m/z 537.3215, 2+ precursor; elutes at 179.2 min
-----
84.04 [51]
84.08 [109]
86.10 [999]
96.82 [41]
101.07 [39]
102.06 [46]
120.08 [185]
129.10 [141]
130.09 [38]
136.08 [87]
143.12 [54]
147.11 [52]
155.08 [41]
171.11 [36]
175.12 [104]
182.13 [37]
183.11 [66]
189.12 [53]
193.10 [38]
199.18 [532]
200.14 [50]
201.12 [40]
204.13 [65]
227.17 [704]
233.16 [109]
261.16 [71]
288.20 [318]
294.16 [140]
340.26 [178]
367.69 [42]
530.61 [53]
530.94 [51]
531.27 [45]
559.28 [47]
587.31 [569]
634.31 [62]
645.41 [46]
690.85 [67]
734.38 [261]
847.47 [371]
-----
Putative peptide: LLLFPSDLR
Reliability: 99%
Mods: none
Monoisotopic mass: 1072.6281 Da
Error: +0.3 ppm
Matched intensity: 76%
Bond coverage: 5 of 8
Fragment matches: imm(L/I) at 86.10; imm(F) at 120.08; y_1 at 175.12; a_2 at 199.18; b_2 at 227.17; int LF-28 at 233.16; int LF at 261.16; y_2 at 288.20; y_5^2 at 294.16; b_3 at 340.26; y_6^2 at 367.69; y_5 at 587.31; y_6 at 734.38; y_7 at 847.47

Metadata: The sample: organism: Synechococcus; treatment: cyanophage infection. Peptides were produced with trypsin as the protease. Acquisition details: instrument Q Exactive, fragmentation HCD.